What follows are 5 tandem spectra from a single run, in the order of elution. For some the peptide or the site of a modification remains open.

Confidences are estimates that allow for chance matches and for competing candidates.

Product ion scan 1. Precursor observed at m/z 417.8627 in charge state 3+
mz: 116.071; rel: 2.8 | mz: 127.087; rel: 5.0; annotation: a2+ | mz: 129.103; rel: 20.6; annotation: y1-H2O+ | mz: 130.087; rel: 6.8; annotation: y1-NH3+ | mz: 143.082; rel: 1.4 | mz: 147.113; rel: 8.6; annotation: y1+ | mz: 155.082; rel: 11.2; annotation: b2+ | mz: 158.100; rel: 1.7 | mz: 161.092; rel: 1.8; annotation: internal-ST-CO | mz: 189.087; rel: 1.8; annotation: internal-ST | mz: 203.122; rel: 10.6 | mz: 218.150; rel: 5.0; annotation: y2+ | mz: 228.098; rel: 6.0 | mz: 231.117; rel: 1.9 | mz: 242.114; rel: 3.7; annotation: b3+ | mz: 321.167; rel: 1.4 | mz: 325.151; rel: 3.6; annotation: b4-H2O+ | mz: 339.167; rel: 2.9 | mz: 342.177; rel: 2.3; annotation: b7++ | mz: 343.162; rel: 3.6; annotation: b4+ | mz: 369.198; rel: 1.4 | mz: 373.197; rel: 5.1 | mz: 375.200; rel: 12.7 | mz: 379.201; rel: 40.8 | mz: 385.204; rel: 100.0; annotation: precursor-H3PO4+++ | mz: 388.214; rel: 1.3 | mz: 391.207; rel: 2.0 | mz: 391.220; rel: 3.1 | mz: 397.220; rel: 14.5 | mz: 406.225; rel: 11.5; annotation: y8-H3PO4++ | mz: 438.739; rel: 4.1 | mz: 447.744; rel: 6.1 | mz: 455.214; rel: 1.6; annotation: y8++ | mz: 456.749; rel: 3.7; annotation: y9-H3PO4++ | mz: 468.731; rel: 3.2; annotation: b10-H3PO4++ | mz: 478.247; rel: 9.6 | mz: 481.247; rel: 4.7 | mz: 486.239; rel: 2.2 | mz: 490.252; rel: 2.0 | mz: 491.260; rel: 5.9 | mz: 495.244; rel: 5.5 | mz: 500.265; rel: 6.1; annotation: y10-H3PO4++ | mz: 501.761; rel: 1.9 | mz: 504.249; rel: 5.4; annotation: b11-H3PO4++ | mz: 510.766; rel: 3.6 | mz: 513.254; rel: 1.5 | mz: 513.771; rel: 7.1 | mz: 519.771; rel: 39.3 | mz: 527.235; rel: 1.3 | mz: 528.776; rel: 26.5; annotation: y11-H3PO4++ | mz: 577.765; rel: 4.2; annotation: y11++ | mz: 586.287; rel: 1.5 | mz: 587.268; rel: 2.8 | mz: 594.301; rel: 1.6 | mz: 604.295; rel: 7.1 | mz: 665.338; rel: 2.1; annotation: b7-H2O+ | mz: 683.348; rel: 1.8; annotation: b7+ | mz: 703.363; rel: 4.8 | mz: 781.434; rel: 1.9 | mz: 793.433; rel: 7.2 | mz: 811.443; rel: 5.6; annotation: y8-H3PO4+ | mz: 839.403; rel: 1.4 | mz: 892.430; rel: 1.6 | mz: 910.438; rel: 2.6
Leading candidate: PGSTPSRPS(ph)SAK
ID confidence: 65%
Alternatives: PGSTPSRPSS(ph)AK, 30%
The doubt is over which residue is modified.
Protein match: Microtubule-associated protein RP/EB family member 2 (MAPRE2, Q15555)
Protein positions: 214-225
Measured neutral mass: 1250.566 Da

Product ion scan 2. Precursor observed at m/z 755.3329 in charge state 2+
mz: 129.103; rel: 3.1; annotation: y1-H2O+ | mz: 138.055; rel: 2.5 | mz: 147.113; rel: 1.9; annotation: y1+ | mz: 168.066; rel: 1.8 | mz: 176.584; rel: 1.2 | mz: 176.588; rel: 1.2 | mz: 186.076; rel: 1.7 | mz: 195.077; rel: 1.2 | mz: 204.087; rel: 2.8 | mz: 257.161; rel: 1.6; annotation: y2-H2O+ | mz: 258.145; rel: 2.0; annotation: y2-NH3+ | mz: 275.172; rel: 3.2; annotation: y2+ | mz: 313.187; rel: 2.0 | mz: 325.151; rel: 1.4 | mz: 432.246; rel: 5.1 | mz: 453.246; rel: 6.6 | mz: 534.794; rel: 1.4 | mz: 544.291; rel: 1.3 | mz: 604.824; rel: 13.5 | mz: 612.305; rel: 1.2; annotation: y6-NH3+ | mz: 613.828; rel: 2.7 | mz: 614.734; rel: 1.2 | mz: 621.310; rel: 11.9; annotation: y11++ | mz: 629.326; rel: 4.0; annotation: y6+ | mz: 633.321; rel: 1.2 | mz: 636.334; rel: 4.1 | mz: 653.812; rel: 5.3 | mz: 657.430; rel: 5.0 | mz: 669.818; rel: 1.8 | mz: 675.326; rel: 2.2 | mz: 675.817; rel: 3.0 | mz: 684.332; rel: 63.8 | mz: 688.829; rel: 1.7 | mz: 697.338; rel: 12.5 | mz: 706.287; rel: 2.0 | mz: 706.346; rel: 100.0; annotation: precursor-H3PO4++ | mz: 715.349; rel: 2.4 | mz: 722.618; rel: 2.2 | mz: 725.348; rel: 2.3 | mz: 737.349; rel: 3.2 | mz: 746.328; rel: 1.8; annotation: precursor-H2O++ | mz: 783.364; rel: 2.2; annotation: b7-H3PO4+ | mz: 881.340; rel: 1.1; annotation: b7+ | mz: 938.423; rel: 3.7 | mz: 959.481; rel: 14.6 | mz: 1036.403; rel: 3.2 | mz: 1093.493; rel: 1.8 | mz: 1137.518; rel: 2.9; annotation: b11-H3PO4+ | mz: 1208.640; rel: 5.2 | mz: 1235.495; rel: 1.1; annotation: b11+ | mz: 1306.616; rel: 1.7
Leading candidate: TS(ph)PTREEPAGEQK
ID confidence: 45%
Alternatives: T(ph)SPTREEPAGEQK, 20%
The doubt is over which residue is modified.
Measured neutral mass: 1508.651 Da

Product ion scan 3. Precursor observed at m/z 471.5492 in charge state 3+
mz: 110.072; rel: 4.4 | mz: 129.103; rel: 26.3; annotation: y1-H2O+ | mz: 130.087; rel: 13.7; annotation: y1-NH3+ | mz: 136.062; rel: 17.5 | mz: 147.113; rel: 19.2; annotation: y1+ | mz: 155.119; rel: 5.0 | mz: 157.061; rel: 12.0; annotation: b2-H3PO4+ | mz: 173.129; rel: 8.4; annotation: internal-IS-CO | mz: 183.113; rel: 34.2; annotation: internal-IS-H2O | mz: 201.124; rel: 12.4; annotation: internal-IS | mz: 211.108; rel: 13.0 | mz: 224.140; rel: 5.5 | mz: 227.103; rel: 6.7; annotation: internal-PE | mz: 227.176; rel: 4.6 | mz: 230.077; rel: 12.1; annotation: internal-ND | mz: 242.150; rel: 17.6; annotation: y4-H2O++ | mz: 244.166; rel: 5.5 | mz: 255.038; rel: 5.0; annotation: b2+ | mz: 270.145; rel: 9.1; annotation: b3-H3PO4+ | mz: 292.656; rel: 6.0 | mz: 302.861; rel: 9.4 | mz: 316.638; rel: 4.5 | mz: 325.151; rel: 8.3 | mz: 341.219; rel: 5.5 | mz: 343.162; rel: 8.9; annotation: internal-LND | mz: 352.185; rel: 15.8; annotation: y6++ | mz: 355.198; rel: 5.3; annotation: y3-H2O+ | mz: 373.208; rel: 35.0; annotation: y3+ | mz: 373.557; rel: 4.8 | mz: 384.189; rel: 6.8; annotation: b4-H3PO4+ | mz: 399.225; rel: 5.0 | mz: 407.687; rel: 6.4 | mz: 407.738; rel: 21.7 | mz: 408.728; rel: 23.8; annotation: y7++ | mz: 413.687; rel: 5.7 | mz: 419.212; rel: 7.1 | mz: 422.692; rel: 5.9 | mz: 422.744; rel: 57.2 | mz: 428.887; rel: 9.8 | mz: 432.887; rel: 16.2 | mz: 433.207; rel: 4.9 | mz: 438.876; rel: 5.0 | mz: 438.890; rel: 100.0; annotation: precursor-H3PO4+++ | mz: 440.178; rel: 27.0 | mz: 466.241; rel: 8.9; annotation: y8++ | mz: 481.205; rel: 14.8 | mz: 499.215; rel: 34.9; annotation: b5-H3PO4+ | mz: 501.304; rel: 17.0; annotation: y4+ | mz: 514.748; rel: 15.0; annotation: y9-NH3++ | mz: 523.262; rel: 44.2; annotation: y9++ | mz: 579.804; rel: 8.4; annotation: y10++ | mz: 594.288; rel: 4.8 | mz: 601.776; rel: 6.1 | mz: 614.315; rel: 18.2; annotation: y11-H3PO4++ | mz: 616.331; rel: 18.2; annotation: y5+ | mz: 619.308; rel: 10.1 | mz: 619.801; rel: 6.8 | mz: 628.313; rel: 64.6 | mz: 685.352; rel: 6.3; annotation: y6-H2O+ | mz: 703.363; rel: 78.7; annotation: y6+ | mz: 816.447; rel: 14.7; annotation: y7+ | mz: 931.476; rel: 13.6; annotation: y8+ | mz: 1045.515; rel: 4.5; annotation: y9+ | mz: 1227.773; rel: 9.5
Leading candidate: SS(ph)LNDISDKPEK
ID confidence: 80%
Alternatives: S(ph)SLNDISDKPEK, 20%
The doubt is over which residue is modified.
Protein match: Electrogenic sodium bicarbonate cotransporter 1 (SLC4A4, Q9Y6R1)
Protein positions: 256-267
Measured neutral mass: 1411.626 Da

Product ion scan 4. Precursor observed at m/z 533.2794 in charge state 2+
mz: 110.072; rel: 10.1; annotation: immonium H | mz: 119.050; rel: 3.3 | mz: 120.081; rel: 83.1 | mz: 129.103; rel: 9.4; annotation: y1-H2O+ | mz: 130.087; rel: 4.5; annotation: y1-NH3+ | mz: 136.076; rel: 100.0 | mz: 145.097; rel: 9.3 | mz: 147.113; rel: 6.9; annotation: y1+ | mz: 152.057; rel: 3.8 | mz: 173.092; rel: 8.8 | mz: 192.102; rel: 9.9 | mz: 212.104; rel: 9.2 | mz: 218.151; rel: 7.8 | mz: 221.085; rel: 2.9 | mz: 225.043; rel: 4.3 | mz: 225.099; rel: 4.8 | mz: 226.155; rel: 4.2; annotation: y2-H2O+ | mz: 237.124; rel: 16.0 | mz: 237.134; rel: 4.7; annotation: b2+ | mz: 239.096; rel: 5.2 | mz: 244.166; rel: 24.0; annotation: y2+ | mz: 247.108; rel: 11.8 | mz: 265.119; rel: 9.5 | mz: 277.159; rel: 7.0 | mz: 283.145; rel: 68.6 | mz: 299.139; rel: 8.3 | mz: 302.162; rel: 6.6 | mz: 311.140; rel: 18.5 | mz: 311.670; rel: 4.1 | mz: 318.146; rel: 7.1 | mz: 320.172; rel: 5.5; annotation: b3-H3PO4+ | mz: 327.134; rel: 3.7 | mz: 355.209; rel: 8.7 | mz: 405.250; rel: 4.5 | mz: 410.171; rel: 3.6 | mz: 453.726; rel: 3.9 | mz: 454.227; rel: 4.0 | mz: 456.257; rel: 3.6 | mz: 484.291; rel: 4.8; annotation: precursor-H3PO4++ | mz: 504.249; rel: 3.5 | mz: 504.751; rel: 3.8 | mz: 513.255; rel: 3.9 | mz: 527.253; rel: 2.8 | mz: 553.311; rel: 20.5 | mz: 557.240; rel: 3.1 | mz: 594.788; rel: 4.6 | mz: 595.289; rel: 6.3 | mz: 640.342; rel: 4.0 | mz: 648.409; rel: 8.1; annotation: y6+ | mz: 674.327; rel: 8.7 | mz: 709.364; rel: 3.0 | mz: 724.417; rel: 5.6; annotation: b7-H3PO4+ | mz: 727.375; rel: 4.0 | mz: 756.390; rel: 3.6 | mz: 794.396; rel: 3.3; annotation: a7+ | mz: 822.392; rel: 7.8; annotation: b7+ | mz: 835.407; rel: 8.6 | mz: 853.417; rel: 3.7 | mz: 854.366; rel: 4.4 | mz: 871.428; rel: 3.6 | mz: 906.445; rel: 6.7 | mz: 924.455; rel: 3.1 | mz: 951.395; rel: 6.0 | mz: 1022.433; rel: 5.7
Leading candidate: HVT(ph)PPPIPK
ID confidence: 70%
Alternatives: n/a
Measured neutral mass: 1064.544 Da

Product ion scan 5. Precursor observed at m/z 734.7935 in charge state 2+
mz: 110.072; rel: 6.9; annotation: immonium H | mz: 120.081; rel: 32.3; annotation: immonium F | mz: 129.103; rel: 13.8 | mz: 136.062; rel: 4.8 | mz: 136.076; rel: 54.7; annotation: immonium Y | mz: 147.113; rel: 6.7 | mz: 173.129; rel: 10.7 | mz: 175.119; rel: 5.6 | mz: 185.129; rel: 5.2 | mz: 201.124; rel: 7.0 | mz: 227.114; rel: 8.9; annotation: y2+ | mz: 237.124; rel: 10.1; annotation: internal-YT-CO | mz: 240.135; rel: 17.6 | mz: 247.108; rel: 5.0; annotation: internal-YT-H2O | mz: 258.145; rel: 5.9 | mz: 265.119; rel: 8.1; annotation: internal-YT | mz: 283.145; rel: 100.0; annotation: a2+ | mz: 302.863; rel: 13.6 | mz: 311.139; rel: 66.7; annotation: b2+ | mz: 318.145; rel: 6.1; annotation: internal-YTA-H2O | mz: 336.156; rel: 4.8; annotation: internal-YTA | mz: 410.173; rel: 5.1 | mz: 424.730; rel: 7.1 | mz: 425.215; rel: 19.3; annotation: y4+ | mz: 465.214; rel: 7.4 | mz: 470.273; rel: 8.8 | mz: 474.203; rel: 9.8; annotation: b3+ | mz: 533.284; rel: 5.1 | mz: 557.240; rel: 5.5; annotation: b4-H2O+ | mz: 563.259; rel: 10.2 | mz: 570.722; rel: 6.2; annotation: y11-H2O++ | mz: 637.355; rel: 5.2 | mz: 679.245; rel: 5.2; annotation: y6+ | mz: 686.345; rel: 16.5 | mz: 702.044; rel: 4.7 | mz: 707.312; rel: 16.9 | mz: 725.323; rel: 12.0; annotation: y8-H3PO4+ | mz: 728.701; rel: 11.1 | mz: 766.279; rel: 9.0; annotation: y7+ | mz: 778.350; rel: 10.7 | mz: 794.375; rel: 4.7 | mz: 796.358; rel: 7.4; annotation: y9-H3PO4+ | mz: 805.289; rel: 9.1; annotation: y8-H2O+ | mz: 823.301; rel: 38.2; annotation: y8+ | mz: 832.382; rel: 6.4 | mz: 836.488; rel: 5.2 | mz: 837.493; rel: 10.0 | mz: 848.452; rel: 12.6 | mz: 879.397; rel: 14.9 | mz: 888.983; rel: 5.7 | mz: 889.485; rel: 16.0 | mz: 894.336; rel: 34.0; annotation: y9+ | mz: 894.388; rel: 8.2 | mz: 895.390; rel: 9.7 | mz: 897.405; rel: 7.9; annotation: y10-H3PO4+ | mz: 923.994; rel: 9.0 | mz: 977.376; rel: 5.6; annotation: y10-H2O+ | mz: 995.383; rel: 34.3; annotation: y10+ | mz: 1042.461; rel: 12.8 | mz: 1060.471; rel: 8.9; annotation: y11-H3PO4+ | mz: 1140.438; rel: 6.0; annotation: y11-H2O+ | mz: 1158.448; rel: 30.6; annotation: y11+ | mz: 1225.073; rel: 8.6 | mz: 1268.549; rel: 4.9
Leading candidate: FYYTAGSSS(ph)PTHA
ID confidence: 80%
Alternatives: FYYTAGSS(ph)SPTHA, 15%
The doubt is over which residue is modified.
Protein match: Claudin-11 (CLDN11, O75508)
Protein positions: 190-202
Measured neutral mass: 1467.572 Da

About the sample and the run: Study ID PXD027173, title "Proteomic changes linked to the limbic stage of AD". organism=Homo sapiens. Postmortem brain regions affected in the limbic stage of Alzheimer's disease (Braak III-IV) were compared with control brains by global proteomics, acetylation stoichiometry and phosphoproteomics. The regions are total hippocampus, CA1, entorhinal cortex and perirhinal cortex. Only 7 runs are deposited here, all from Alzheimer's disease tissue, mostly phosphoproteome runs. Experimental condition: material: brain tissue, entorhinal cortex; clinical group: Alzheimer's disease (Braak stage III-IV); extract: Fe(III)-IMAC phosphopeptide enrichment. Peptides were produced with trypsin as the protease. Tandem mass spectra were obtained on Q Exactive HF by means of HCD fragmentation.